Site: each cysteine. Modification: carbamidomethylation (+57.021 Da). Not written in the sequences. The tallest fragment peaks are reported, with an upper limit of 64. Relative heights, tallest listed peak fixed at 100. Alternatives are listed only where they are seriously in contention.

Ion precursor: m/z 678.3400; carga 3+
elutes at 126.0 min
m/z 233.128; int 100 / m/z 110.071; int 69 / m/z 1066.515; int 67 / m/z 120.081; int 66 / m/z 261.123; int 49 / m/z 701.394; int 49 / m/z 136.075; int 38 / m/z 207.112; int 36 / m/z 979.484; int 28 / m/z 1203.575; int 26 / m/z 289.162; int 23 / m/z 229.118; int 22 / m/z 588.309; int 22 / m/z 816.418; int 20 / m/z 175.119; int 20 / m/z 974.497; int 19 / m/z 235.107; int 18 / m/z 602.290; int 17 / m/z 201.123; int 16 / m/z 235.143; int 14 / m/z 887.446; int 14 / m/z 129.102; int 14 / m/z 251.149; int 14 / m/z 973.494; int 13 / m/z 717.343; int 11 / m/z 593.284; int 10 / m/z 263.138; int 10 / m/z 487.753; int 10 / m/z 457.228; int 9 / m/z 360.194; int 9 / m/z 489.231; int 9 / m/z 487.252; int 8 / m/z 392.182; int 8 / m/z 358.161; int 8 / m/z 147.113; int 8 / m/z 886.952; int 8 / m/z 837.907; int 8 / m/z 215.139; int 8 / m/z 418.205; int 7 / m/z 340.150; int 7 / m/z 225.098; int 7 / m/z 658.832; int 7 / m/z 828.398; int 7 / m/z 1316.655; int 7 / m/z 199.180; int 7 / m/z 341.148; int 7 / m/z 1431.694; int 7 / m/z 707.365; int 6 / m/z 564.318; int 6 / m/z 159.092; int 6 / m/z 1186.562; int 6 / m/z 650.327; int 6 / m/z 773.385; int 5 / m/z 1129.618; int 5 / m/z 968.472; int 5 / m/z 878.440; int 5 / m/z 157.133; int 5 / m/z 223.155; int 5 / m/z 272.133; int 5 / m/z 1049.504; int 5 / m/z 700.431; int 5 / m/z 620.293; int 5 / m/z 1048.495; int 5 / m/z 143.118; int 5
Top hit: PYVELDLHSYDLGIENR [99%]
Modifications: none | Chemical formula: C91H137N23O30 | Theoretical neutral mass: 2031.9902 Da | Error: +3.9 ppm | Intensity explained: 73% | Backbone bonds with an ion: 15 of 16 | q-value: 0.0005 | Protein: Isocitrate dehydrogenase [NADP] cytoplasmic (Idh1, O88844) | Organism: Mus musculus | Precursor neutral mass: 2031.998 Da
Peak annotations:
mz,ion
233.128,a2
110.071,immonium H
1066.515,y9
261.123,b2
701.394,y6
136.075,immonium Y
979.484,y8
1203.575,y10
289.162,y2
229.118,int(VE)
588.309,y5
816.418,y7
175.119,y1
602.290,y10^2+
201.123,int(VE-CO)
235.143,int(YV-CO)
887.446,y15^2+ M+1
251.149,int(LH)
717.343,b6
593.284,y10-H2O^2+
263.138,int(YV)
457.228,int(VELD)
360.194,b3
489.231,b4
392.182,int(YVE)
358.161,int(ELD)
886.952,y15^2+
418.205,y3
340.150,int(ELD-H2O)
225.098,int(HS)
658.832,y11^2+
828.398,y14-H2O^2+
1316.655,y11
1431.694,y12
968.472,y16^2+
223.155,int(LH-CO)
272.133,y2-NH3
1049.504,y9-H2O M+1
1048.495,y9-H2O

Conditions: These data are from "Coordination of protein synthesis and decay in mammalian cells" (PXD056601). Sample: Mus musculus. The proteins had been digested by trypsin. Which instrument and fragmentation? Orbitrap Exploris 480 and HCD.